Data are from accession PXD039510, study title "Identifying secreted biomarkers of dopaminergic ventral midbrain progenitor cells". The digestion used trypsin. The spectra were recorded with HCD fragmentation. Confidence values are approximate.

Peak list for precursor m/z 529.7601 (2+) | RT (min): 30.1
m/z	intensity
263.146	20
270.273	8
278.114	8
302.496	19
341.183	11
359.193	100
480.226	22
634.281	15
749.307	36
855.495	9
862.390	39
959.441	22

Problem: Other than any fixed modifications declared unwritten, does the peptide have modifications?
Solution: No, none to report.

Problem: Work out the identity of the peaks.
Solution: y5 (634.281), y6 (749.307), y7 (862.390), y8 (959.441), y8++ (480.226)

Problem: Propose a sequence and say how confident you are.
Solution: VPIDTDNER
Confidence: very strong
Also possible: none